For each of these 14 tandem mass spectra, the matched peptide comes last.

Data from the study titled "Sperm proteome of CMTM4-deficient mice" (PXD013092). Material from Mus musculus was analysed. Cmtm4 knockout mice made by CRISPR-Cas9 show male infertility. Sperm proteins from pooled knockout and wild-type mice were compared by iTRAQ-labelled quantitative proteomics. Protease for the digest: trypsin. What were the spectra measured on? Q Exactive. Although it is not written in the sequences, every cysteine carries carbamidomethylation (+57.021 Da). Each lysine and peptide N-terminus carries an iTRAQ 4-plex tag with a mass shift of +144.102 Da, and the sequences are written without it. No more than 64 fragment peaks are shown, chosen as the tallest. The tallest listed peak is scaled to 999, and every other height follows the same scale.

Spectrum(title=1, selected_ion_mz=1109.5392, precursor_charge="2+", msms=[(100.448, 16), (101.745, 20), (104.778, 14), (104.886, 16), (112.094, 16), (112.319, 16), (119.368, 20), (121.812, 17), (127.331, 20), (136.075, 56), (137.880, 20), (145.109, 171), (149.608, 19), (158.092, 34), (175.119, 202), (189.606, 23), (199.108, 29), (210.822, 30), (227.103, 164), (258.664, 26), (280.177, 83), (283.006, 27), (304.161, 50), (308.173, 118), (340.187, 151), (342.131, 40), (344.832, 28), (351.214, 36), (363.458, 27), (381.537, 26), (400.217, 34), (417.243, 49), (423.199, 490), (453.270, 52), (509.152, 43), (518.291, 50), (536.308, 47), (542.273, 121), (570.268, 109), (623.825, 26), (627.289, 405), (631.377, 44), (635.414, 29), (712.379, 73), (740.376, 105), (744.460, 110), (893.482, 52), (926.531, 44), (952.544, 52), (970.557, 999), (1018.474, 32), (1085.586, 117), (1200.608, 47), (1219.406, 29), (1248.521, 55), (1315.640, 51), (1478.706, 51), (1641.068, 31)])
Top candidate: YDFGIYDDDPEIITLER
Match confidence: 0.99
Peak assignments: 175.119: y1 | 304.161: y2 | 417.243: y3 | 518.291: y4 | 631.377: y5 | 744.460: y6 | 970.557: y8 | 1085.586: y9 | 1200.608: y10 | 1315.640: y11 | 1478.706: y12 | 308.173: b1 | 423.199: b2 | 570.268: b3 | 627.289: b4 | 740.376: b5 | 1018.474: b7 | 1248.521: b9 | 158.092: y1-NH3 | 400.217: y3-NH3 | 952.544: y8-H2O | 280.177: a1 | 542.273: a3 | 712.379: a5 | 199.108: internal-PE-CO | 227.103: internal-PE | 340.187: internal-PEI | 342.131: internal-DPE | 453.270: internal-PEII | 509.152: internal-YDDD | 136.075: Imm-Y | 145.109: cleaved tag

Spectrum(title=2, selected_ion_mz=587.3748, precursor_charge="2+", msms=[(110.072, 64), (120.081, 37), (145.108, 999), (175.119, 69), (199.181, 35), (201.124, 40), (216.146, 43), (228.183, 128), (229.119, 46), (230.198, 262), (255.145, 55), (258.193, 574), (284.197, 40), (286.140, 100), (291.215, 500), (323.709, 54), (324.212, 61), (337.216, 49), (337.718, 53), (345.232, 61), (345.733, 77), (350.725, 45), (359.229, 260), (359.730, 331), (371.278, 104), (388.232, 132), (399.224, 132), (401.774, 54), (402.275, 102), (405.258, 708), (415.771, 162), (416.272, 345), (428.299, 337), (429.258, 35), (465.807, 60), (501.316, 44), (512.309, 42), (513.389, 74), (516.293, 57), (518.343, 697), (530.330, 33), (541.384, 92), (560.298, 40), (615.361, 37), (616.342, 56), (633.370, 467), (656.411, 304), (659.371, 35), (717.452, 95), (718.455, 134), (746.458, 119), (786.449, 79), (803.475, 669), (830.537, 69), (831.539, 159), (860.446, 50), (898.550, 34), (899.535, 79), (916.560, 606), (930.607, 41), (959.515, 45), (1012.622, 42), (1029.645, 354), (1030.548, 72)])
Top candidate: IIGIDINK
Match confidence: 0.99
Peak assignments: 291.215: y1 | 405.258: y2 | 518.343: y3 | 633.370: y4 | 746.458: y5 | 803.475: y6 | 916.560: y7 | 258.193: b1 | 371.278: b2 | 428.299: b3 | 541.384: b4 | 656.411: b5 | 388.232: y2-NH3 | 501.316: y3-NH3 | 615.361: y4-H2O | 616.342: y4-NH3 | 786.449: y6-NH3 | 898.550: y7-H2O | 899.535: y7-NH3 | 230.198: a1 | 513.389: a4 | 201.124: internal-ID-CO | 229.119: internal-ID | 284.197: internal-IGI | 286.140: internal-GID | 399.224: internal-IGID | 145.108: cleaved tag

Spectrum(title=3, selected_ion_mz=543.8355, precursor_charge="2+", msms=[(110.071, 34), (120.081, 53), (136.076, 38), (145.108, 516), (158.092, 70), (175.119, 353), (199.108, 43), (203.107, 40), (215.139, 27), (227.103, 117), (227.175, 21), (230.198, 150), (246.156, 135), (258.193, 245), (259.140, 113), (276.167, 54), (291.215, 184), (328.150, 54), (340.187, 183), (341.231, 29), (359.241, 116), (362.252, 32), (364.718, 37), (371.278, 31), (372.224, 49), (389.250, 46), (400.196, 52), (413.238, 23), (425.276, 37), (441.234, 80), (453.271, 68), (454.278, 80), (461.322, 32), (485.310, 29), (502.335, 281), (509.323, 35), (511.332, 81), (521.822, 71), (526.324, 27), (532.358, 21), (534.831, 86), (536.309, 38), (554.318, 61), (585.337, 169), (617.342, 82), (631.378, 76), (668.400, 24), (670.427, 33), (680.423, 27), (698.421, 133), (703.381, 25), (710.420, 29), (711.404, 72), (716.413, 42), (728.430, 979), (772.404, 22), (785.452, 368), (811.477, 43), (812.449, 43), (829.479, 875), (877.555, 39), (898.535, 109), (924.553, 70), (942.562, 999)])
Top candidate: ITPELLTR
Match confidence: 0.99
Peak assignments: 175.119: y1 | 276.167: y2 | 389.250: y3 | 502.335: y4 | 631.378: y5 | 728.430: y6 | 364.718: y6 2+ | 829.479: y7 | 258.193: b1 | 359.241: b2 | 585.337: b4 | 698.421: b5 | 158.092: y1-NH3 | 259.140: y2-NH3 | 372.224: y3-NH3 | 485.310: y4-NH3 | 710.420: y6-H2O | 711.404: y6-NH3 | 812.449: y7-NH3 | 341.231: b2-H2O | 230.198: a1 | 670.427: a5 | 534.831: precursor-H2O 2+ | 199.108: internal-TP | 215.139: internal-LT | 227.103: internal-PE | 227.175: internal-LL | 328.150: internal-TPE | 340.187: internal-PEL | 441.234: internal-TPEL | 453.271: internal-PELL | 554.318: internal-PELLT | 145.108: cleaved tag

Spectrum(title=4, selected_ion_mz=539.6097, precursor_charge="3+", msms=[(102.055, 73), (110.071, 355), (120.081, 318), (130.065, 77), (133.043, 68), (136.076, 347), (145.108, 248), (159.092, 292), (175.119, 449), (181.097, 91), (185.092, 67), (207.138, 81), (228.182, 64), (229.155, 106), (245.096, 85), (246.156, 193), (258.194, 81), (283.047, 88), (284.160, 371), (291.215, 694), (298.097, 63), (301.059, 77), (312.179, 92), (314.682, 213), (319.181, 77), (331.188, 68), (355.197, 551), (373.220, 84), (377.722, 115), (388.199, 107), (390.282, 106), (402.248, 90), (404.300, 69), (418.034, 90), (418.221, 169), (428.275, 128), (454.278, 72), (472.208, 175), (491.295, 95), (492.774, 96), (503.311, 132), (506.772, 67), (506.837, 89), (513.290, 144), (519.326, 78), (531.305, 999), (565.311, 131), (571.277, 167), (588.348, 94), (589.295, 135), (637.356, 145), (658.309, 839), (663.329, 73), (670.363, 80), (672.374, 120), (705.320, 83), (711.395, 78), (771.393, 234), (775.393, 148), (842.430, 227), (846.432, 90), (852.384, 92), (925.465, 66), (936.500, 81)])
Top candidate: WSLPM[Oxidation]ALSVCHR
Match confidence: 0.99
Peak assignments: 175.119: y1 | 312.179: y2 | 472.208: y3 | 571.277: y4 | 658.309: y5 | 771.393: y6 | 842.430: y7 | 331.188: b1 | 418.221: b2 | 531.305: b3 | 775.393: b5 | 846.432: b6 | 925.465: y8-CH4SO | 513.290: b3-H2O | 711.395: b5-CH4SO | 503.311: a3 | 245.096: internal-PM[Oxidation] | 298.097: internal-CH | 110.071: Imm-H | 133.043: Imm-C(cam) | 159.092: Imm-W | 145.108: cleaved tag

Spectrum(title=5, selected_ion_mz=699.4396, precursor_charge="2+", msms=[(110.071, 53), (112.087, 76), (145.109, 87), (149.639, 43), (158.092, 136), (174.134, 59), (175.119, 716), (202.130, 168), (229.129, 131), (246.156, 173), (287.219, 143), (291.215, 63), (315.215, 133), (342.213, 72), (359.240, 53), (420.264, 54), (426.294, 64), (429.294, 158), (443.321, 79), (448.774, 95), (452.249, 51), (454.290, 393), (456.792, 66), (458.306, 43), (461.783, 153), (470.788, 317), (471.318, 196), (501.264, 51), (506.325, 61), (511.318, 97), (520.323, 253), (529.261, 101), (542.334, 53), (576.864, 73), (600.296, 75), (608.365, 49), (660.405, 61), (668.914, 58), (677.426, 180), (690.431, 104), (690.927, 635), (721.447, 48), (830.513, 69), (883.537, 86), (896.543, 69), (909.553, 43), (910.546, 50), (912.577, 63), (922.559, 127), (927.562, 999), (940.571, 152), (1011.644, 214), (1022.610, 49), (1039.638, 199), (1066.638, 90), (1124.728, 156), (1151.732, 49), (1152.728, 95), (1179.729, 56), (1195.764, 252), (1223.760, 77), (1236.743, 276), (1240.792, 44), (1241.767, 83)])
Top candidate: GIRPGLTTVLAR
Match confidence: 0.99
Peak assignments: 175.119: y1 | 246.156: y2 | 359.240: y3 | 458.306: y4 | 660.405: y6 | 830.513: y8 | 927.562: y9 | 542.334: y10 2+ | 202.130: b1 | 315.215: b2 | 471.318: b3 | 420.264: b7 2+ | 940.571: b8 | 470.788: b8 2+ | 1039.638: b9 | 520.323: b9 2+ | 1152.728: b10 | 576.864: b10 2+ | 1223.760: b11 | 158.092: y1-NH3 | 229.129: y2-NH3 | 342.213: y3-NH3 | 909.553: y9-H2O | 1066.638: y10-NH3 | 1179.729: y11-NH3 | 454.290: b3-NH3 | 608.365: b5-NH3 | 721.447: b6-NH3 | 922.559: b8-H2O | 461.783: b8-H2O 2+ | 1022.610: b9-NH3 | 511.318: b9-H2O 2+ | 174.134: a1 | 287.219: a2 | 443.321: a3 | 912.577: a8 | 1011.644: a9 | 1124.728: a10 | 1195.764: a11 | 690.431: precursor-H2O 2+ | 690.927: precursor-NH3 2+ | 112.087: Imm-R-NH3 | 145.109: cleaved tag

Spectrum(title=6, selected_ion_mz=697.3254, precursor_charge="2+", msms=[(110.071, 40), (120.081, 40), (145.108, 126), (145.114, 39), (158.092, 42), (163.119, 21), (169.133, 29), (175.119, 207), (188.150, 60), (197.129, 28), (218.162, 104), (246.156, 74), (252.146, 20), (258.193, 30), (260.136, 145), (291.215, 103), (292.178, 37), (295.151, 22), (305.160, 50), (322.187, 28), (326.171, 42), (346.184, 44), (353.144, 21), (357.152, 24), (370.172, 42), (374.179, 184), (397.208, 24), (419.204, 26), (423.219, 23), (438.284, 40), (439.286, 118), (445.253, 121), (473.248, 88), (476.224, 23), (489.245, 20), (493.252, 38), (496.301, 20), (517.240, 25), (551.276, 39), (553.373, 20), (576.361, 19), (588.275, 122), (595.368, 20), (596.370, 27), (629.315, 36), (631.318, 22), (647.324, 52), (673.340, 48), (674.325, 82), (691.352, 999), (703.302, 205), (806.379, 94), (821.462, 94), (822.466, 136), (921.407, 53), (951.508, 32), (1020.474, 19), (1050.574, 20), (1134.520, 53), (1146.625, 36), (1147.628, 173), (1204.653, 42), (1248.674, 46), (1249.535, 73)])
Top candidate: DNVDDPTGNFR
Match confidence: 0.99
Peak assignments: 175.119: y1 | 322.187: y2 | 493.252: y4 | 691.352: y6 | 346.184: y6 2+ | 806.379: y7 | 921.407: y8 | 1020.474: y9 | 1134.520: y10 | 260.136: b1 | 374.179: b2 | 473.248: b3 | 588.275: b4 | 703.302: b5 | 158.092: y1-NH3 | 305.160: y2-NH3 | 419.204: y3-NH3 | 476.224: y4-NH3 | 673.340: y6-H2O | 674.325: y6-NH3 | 357.152: b2-NH3 | 445.253: a3 | 370.172: internal-PTGN | 517.240: internal-PTGNF | 120.081: Imm-F | 145.108: cleaved tag

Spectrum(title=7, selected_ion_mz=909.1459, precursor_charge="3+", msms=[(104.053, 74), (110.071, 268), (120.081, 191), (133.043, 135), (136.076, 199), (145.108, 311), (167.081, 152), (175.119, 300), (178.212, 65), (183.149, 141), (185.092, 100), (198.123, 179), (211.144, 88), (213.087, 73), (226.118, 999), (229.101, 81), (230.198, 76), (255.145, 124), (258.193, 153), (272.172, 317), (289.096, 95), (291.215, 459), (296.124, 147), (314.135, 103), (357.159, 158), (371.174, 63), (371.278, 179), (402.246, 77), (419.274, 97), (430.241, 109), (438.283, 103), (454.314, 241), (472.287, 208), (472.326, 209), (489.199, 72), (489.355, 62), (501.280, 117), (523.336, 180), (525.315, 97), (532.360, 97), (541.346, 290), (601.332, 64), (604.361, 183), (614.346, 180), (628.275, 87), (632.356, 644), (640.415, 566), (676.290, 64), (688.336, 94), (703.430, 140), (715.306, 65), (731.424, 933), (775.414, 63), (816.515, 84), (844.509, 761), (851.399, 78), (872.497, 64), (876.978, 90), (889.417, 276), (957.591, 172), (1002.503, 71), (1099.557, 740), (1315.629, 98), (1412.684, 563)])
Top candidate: ILTCVLLPQMPSEPICQESLPR
Match confidence: 0.99
Peak assignments: 175.119: y1 | 272.172: y2 | 472.287: y4 | 601.332: y5 | 889.417: y7 | 1002.503: y8 | 1099.557: y9 | 1315.629: y11 | 1412.684: y12 | 258.193: b1 | 371.278: b2 | 472.326: b3 | 632.356: b4 | 731.424: b5 | 844.509: b6 | 957.591: b7 | 255.145: y2-NH3 | 454.314: b3-H2O | 614.346: b4-H2O | 230.198: a1 | 604.361: a4 | 703.430: a5 | 816.515: a6 | 167.081: internal-PS-H2O | 183.149: internal-LP-CO | 185.092: internal-PS | 198.123: internal-PQ-CO | 211.144: internal-LP | 226.118: internal-PQ | 229.101: internal-MP | 289.096: internal-CQ | 296.124: internal-PSE-H2O | 314.135: internal-PSE | 357.159: internal-PQM | 371.174: internal-PIC | 628.275: internal-PICQE | 715.306: internal-PICQES | 104.053: Imm-M | 133.043: Imm-C(cam) | 145.108: cleaved tag

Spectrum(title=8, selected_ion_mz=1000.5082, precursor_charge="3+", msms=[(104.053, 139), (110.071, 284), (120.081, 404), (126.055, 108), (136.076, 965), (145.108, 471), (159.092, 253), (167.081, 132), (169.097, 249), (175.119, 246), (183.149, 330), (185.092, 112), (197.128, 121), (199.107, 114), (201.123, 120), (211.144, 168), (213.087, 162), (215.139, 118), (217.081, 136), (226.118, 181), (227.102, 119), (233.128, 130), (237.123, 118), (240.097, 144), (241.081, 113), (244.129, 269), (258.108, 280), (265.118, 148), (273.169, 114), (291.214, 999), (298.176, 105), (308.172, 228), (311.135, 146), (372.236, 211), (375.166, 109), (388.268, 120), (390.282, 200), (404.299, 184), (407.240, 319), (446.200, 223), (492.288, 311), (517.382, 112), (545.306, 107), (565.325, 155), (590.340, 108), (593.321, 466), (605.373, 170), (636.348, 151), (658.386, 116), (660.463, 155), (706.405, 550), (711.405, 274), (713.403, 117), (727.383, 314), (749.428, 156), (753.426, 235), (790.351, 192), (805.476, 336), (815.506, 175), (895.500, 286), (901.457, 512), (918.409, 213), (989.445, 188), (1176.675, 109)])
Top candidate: YVWLVYEQEQPLSCDEPILSNK at M+1
Match confidence: 0.90
Peak assignments: 291.214: y1 | 492.288: y3 | 605.373: y4 | 815.506: y6 | 308.172: b1 | 407.240: b2 | 593.321: b3 | 706.405: b4 | 805.476: b5 | 565.325: a3 | 298.176: internal-PLS | 136.076: Imm-Y | 159.092: Imm-W | 145.108: cleaved tag

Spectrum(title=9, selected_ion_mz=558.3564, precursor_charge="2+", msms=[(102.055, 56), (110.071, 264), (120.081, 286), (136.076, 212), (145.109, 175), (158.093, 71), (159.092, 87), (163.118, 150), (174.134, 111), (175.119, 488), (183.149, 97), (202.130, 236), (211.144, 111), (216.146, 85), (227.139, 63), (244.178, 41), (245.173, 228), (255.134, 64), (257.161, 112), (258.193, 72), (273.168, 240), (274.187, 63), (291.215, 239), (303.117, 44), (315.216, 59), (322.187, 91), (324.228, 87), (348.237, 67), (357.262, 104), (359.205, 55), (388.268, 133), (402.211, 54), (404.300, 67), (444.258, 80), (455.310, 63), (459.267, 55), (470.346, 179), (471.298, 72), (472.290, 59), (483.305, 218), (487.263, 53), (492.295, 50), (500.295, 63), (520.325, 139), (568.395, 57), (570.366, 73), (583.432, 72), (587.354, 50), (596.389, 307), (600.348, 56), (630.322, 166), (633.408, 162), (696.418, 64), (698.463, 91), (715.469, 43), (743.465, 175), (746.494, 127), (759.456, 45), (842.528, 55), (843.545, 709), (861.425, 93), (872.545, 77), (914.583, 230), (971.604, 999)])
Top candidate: GAPLLFVVR
Match confidence: 0.99
Peak assignments: 175.119: y1 | 274.187: y2 | 520.325: y4 | 633.408: y5 | 746.494: y6 | 843.545: y7 | 914.583: y8 | 202.130: b1 | 273.168: b2 | 483.305: b4 | 596.389: b5 | 842.528: b7 | 158.093: y1-NH3 | 257.161: y2-NH3 | 174.134: a1 | 245.173: a2 | 455.310: a4 | 568.395: a5 | 183.149: internal-PL-CO | 211.144: internal-PL | 324.228: internal-PLL | 471.298: internal-PLLF | 570.366: internal-PLLFV | 120.081: Imm-F | 145.109: cleaved tag

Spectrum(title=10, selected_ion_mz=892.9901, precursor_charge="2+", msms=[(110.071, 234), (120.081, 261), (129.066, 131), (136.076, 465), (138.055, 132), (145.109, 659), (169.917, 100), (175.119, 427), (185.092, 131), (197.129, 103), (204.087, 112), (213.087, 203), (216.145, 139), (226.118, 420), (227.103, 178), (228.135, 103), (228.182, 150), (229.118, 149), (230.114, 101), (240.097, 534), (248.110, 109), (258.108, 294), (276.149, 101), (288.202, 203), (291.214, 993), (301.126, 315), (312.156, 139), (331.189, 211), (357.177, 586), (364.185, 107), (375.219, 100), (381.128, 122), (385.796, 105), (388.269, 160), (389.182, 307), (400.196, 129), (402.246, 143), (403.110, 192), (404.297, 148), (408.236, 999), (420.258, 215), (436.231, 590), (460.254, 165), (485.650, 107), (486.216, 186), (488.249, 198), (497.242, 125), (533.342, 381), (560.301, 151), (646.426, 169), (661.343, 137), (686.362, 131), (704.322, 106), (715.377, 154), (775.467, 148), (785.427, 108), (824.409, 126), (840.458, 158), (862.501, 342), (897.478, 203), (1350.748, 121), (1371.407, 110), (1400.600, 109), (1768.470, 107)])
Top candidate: AGYPQYVSEILEK
Match confidence: 0.99
Peak assignments: 291.214: y1 | 420.258: y2 | 533.342: y3 | 646.426: y4 | 775.467: y5 | 862.501: y6 | 216.145: b1 | 436.231: b3 | 661.343: b5 | 824.409: b6 | 402.246: y2-H2O | 408.236: a3 | 389.182: internal-YPQ | 488.249: internal-PQYV | 704.322: internal-PQYVSE | 136.076: Imm-Y | 145.109: cleaved tag

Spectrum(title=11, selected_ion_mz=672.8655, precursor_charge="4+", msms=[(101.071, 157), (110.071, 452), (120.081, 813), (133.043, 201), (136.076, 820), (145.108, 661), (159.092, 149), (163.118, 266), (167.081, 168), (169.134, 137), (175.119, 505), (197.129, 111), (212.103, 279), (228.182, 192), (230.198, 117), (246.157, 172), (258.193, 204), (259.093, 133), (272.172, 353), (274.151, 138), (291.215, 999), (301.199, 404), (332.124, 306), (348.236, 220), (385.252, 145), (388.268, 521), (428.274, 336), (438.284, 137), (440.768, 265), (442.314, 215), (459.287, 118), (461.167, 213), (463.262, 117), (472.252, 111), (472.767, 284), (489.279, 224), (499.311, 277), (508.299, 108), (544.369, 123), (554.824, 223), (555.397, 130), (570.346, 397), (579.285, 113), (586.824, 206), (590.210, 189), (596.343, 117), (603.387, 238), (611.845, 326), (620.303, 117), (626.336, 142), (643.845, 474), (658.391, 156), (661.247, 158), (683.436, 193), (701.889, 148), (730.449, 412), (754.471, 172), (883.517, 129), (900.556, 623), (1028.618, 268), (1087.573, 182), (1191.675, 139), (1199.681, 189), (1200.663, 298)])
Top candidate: WKPPM[Oxidation]IDNPNYQGIWKPR
Match confidence: 0.99
Peak assignments: 175.119: y1 | 272.172: y2 | 544.369: y3 | 730.449: y4 | 900.556: y6 | 1028.618: y7 | 1191.675: y8 | 596.343: y8 2+ | 701.889: y10 2+ | 603.387: b2 | 472.767: b5 2+ | 586.824: b7 2+ | 643.845: b8 2+ | 101.071: Imm-Q | 136.076: Imm-Y | 159.092: Imm-W | 145.108: cleaved tag

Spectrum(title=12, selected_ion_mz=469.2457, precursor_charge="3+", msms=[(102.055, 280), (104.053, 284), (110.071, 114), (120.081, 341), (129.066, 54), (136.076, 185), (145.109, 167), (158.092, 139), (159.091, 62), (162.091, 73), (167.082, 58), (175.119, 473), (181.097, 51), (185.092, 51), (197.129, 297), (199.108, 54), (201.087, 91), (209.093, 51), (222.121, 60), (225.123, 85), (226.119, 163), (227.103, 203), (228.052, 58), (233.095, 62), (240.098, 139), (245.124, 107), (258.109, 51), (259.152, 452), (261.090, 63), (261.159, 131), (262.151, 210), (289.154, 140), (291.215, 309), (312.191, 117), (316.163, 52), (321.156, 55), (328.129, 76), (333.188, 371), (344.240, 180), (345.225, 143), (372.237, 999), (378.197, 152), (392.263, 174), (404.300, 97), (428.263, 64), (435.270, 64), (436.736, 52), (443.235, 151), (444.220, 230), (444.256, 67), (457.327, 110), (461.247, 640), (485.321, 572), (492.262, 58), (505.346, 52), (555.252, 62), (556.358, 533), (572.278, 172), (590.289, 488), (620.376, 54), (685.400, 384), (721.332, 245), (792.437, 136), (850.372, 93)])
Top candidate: NIIAEMEQASR
Match confidence: 0.99
Peak assignments: 175.119: y1 | 262.151: y2 | 333.188: y3 | 461.247: y4 | 590.289: y5 | 721.332: y6 | 850.372: y7 | 259.152: b1 | 372.237: b2 | 485.321: b3 | 556.358: b4 | 685.400: b5 | 158.092: y1-NH3 | 245.124: y2-NH3 | 316.163: y3-NH3 | 443.235: y4-H2O | 444.220: y4-NH3 | 222.121: y4-H2O 2+ | 572.278: y5-H2O | 344.240: a2 | 457.327: a3 | 201.087: internal-AE | 233.095: internal-EM-CO | 240.098: internal-EQ-H2O | 258.109: internal-EQ | 261.090: internal-EM | 102.055: Imm-E | 104.053: Imm-M | 145.109: cleaved tag

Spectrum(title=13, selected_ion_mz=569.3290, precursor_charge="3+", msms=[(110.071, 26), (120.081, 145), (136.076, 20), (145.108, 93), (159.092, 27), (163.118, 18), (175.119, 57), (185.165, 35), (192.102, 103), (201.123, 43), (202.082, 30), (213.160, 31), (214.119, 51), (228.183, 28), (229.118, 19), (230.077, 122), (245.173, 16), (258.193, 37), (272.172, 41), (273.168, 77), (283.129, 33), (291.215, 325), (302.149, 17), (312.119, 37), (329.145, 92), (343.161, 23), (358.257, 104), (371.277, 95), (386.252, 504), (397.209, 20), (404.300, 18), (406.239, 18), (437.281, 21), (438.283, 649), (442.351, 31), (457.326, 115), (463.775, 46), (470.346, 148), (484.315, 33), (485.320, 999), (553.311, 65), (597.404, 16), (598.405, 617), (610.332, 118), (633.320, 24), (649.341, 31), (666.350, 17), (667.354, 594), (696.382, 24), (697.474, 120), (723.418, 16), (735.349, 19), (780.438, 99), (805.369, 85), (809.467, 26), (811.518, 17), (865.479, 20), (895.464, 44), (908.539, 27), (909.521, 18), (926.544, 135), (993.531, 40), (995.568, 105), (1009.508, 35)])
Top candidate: GALVIVNDLGGDFK
Match confidence: 0.99
Peak assignments: 291.215: y1 | 438.283: y2 | 553.311: y3 | 610.332: y4 | 667.354: y5 | 780.438: y6 | 895.464: y7 | 1009.508: y8 | 273.168: b2 | 386.252: b3 | 485.320: b4 | 598.405: b5 | 697.474: b6 | 811.518: b7 | 926.544: b8 | 649.341: y5-H2O | 908.539: b8-H2O | 909.521: b8-NH3 | 245.173: a2 | 358.257: a3 | 457.326: a4 | 185.165: internal-LV-CO | 201.123: internal-DL-CO | 202.082: internal-ND-CO | 213.160: internal-LV | 214.119: internal-VN | 229.118: internal-DL | 230.077: internal-ND | 329.145: internal-VND | 343.161: internal-NDL | 120.081: Imm-F | 145.108: cleaved tag

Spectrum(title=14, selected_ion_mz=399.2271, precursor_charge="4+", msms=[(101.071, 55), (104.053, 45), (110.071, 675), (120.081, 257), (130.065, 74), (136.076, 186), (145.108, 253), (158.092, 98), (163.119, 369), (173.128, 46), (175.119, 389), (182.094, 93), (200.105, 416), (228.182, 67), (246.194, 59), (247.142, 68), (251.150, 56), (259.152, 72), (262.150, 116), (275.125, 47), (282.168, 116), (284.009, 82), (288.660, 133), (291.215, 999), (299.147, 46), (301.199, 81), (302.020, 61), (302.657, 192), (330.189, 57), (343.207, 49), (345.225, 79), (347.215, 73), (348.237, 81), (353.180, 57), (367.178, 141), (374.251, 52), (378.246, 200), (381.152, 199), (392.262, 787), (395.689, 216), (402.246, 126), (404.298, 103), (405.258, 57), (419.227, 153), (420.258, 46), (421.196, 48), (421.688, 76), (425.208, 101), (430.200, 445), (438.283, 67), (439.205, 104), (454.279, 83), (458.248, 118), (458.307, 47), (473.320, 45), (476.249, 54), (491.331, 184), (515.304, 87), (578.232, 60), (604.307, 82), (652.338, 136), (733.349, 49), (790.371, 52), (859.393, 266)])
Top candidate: HHGQEGSILVTK
Match confidence: 0.99
Peak assignments: 291.215: y1 | 392.262: y2 | 491.331: y3 | 282.168: b1 | 419.227: b2 | 476.249: b3 | 604.307: b4 | 302.657: b4 2+ | 733.349: b5 | 367.178: b5 2+ | 790.371: b6 | 395.689: b6 2+ | 439.205: b7 2+ | 374.251: y2-H2O | 473.320: y3-H2O | 859.393: b7-H2O | 430.200: b7-H2O 2+ | 101.071: Imm-Q | 110.071: Imm-H | 145.108: cleaved tag